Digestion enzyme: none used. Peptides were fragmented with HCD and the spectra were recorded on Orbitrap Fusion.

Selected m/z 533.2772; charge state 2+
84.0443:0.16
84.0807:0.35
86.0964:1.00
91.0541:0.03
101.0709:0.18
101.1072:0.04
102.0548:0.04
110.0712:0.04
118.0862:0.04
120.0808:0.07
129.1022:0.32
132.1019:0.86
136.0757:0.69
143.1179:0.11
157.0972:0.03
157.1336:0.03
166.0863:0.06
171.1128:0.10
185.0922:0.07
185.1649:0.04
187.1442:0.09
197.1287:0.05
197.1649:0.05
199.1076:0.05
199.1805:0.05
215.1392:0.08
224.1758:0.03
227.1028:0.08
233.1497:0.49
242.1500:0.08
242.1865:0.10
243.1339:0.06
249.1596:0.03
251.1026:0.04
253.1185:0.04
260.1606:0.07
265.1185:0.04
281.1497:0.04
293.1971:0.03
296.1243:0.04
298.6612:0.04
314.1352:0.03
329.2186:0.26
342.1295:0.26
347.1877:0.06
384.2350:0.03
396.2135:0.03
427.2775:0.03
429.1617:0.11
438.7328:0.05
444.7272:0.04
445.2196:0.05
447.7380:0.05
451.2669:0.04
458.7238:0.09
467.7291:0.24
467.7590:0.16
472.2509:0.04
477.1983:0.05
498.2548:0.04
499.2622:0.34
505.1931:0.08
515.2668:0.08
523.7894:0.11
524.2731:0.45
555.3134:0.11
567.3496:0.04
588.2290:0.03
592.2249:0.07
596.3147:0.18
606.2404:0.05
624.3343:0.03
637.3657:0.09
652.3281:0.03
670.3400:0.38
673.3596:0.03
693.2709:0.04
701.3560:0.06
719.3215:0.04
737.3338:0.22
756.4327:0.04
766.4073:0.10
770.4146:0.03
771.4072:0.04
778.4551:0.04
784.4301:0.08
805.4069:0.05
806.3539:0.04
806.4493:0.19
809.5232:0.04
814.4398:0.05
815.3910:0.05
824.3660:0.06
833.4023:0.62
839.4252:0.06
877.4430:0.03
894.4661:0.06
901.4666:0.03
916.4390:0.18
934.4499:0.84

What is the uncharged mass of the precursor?
The m/z less the proton mass (1.00728), all multiplied by 2, is 1064.540 Da.

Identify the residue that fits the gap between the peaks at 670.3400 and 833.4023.
Between the peaks lies a gap of 163.0623, matching tyrosine (Y), for which the residue mass is 163.0633.

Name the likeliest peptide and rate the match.
KLSPEDYTL (prob. 99%)

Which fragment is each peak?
{"Imm-E-H2O": 84.0443, "Imm-K-NH3": 84.0807, "Imm-L/I": 86.0964, "a1+": 101.1072, "Imm-E": 102.0548, "y1+": 132.1019, "Imm-Y": 136.0757, "internal-SP-CO": 157.0972, "internal-SP": 185.0922, "internal-PE-CO": 199.1076, "y2-H2O+": 215.1392, "b2-H2O+": 224.1758, "internal-PE": 227.1028, "y2+": 233.1497, "b2+": 242.1865, "internal-YT": 265.1185, "internal-SPE-H2O": 296.1243, "internal-SPE": 314.1352, "b3+": 329.2186, "internal-PED": 342.1295, "y3+": 396.2135, "internal-SPED": 429.1617, "b8-H2O++": 458.7238, "b8++": 467.7291, "internal-PEDY": 505.1931, "precursor-H2O++": 524.2731, "b5+": 555.3134, "internal-PEDYT": 606.2404, "b6-H2O+": 652.3281, "b6+": 670.3400, "y6-H2O+": 719.3215, "y6+": 737.3338, "a7+": 805.4069, "y7-H2O+": 806.3539, "b7-H2O+": 815.3910, "y7+": 824.3660, "b7+": 833.4023, "b8-H2O+": 916.4390, "b8+": 934.4499}
Likely interfering peptide: GLQESVRYI, 2+, precursor 532.79. Ions: b2+ 171.1128, y3+ 451.2669, y5+ 637.3657, y6+ 766.4073, b7+ 770.4146, y7+ 894.4661